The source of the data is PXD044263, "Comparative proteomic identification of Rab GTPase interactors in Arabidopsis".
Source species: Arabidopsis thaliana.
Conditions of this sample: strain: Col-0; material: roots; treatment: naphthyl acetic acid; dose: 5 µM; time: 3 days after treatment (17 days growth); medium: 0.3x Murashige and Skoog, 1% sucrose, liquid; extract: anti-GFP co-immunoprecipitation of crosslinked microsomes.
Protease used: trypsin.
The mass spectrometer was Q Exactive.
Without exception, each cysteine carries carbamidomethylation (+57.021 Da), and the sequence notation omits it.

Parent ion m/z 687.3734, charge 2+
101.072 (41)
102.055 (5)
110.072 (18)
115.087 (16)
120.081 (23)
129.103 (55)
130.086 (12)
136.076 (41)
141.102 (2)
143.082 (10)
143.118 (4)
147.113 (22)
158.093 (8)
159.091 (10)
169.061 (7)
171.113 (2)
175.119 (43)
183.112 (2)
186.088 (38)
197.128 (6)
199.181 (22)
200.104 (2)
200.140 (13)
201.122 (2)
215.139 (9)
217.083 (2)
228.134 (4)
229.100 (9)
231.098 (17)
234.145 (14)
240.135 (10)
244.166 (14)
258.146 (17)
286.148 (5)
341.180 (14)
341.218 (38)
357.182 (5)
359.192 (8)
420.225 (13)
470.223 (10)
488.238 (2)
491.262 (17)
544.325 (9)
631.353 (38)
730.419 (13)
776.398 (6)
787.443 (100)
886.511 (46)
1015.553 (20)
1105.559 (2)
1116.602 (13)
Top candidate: SGLTEVGVSGLAQR (99%)
Calculated monoisotopic mass: 1372.7310 Da; Precursor error: +0.9 ppm; Share of listed intensity explained: 52%; Bond coverage: 8 of 13; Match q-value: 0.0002; Measured neutral mass: 1372.732 Da
Explained peaks:
175.119	y1 +R
544.325	y5
631.353	y6 +S
730.419	y7 +V
787.443	y8 +G
886.511	y9 +V
1015.553	y10 +E
1116.602	y11 +T
258.146	b3 +SGL
359.192	b4 +T
488.238	b5 +E
158.093	y1-NH3
286.148	y2-NH3
357.182	y3-NH3
240.135	b3-H2O
341.180	b4-H2O
470.223	b5-H2O
143.118	int GL-CO
171.113	int GL
197.128	int LT-H2O
200.104	int AQ
215.139	int LT
231.098	int TE
101.072	imm. Q
102.055	imm. E